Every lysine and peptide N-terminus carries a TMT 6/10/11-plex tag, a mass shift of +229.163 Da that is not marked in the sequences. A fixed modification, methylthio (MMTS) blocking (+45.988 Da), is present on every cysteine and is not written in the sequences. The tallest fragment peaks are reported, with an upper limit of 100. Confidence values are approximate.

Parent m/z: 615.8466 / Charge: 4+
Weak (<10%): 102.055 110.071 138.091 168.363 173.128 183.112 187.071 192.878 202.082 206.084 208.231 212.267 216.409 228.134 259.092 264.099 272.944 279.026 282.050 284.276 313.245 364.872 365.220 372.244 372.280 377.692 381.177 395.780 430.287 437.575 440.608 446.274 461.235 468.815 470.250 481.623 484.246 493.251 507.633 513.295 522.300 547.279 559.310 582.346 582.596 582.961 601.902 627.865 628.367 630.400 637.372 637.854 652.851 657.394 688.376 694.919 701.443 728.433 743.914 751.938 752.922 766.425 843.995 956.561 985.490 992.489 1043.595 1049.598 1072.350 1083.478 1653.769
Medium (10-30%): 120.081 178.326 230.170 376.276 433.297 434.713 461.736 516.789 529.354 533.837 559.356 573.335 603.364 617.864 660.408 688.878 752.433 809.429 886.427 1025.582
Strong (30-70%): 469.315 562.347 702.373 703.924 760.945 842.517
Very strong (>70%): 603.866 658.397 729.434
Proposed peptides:
1) LSVEALNSLT(ph)GEFKGK - 0.99
PTMs: phosphorylation on T10
Chemical formula: C99[13C]12H186N22[15N]3O34P
Calculated monoisotopic mass: 2459.3645 Da
Intensity explained: 58%
Cleavages seen: 14 of 15
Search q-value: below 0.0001
Protein's organism: Mus musculus
Precursor neutral mass: 2459.357 Da
Order taken from the database: L1-S2
Peak assignments: 102.055 (E immonium), 120.081 (F immonium), 187.071 (int(GE)), 202.082 (int(NS)), 228.134 (int(LN)), 230.170 (cleaved tag), 376.276 (y1), 395.780 (y3 2+), 430.287 (b2), 433.297 (y2), 469.315 (y4 2+), 529.354 (b3), 533.837 (y5 2+), 562.347 (y6 2+), 603.866 (y7-H3PO4 2+), 630.400 (a4), 652.851 (y7 2+), 658.397 (b4), 660.408 (y8-H3PO4 2+), 701.443 (a5), 703.924 (y9-H3PO4 2+), 729.434 (b5), 743.914 (y9-H2O 2+), 760.945 (y10-H3PO4 2+), 842.517 (b6), 956.561 (b7), 1025.582 (b8-H2O), 1043.595 (b8)

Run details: The origin of the sample is Mus musculus. Recorded for this sample: strain: C57BL/6J; material: quadriceps muscle; extract: TiO2 phosphopeptide enrichment (acetyl-lysine flow-through); sex: female; mixed groups: young, aged, aged + Corylin, pooled reference. The proteins were cleaved with trypsin. Measured on Orbitrap Fusion Lumos.